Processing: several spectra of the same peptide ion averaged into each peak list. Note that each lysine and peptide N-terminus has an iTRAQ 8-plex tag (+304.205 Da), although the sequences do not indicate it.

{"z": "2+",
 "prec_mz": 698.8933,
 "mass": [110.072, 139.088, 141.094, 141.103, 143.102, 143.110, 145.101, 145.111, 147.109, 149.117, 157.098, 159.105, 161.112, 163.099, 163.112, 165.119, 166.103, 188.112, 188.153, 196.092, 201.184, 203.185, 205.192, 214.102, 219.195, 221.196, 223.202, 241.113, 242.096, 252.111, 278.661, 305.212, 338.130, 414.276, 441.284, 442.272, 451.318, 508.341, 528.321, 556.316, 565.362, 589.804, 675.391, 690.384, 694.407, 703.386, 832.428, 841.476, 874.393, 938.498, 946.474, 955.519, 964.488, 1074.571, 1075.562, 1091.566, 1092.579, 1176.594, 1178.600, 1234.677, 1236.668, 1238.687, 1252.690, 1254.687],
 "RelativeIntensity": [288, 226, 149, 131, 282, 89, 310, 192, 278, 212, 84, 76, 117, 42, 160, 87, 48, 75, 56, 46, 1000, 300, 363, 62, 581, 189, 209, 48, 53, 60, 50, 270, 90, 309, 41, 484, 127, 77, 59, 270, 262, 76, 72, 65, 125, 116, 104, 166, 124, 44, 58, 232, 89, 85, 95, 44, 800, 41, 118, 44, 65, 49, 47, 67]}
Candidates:
1. HNFEGGK - 0.99
PTMs: only the fixed ones; Molecular formula: C48[13C]14H97N17[15N]2O17; Monoisotopic mass: 1395.7720 Da; Explained intensity: 30%; Cleavages seen: 6 of 6; Protein: Ferric uptake regulation protein (fur, P0A9A9); Organism: Escherichia coli
Interpreted peaks: 110.072 [imm(H)] | 305.212 [cleaved tag] | 414.276 [a1+] | 442.272 [b1+] | 451.318 [y1+] | 508.341 [y2+] | 528.321 [a2+] | 556.316 [b2+] | 565.362 [y3+] | 675.391 [a3+] | 690.384 [precursor-NH3++] | 694.407 [y4+] | 703.386 [b3+] | 832.428 [b4+] | 841.476 [y5+] | 938.498 [y6-NH3+] | 946.474 [b6+] | 955.519 [y6+]

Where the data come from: The sample was taken from Escherichia coli. How were the ions fragmented? By HCD.